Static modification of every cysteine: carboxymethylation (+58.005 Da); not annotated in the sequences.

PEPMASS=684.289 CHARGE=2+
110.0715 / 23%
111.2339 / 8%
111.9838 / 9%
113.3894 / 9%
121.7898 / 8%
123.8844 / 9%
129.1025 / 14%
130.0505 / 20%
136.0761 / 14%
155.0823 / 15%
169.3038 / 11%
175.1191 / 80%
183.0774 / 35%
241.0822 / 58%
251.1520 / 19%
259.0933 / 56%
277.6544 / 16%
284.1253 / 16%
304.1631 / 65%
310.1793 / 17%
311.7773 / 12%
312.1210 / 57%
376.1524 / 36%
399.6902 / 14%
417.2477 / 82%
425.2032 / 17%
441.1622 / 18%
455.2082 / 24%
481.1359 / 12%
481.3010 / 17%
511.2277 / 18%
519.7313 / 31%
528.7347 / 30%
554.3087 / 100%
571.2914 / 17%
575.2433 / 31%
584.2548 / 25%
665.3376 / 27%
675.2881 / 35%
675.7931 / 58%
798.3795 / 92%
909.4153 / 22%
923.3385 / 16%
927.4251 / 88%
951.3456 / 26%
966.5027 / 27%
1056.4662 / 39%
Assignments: 554.3087 is y(4)+; 798.3795 is y(6)+; 927.4251 is y(7)+; 417.2477 is y(3)+; 175.1191 is y(1)+; 304.1631 is y(2)+; 241.0822 is EE-H2O internal; 675.7931 is p-H2O++ isotope; 312.1210 is b(3)+; 259.0933 is EE internal; 1056.4662 is y(8)+; 675.2881 is p-H2O++; 183.0774 is b(2)+; 519.7313 is y(8)-H2O++; 528.7347 is y(8)++; 665.3376 is y(5)-H2O+; 951.3456 is b(8)+; 584.2548 is y(9)-H2O++; 455.2082 is y(7)-H2O++; 110.0715 is H immonium; 909.4153 is y(7)-H2O+; 251.1520 is HL internal; 441.1622 is b(4)+; 923.3385 is a(8)+; 284.1253 is a(3)+; 155.0823 is a(2)+; 399.6902 is y(6)++
Candidate peptides: {"[-17.0265]-QAEEEDEHLER": "very strong, 99%"}
Modifications: cyclisation to pyroglutamate on the N-terminus; Matched intensity: 78%; Cleavages seen: 8 of 10; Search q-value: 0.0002; Source protein: EH domain-binding protein 1 (EHBP1, Q8NDI1); Residues: 1202-1212; Neutral mass: 1366.563 Da

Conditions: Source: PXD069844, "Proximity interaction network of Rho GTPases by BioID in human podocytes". The sample material stems from Homo sapiens. Proteolysis: trypsin. The mass spectrometer was Orbitrap Fusion.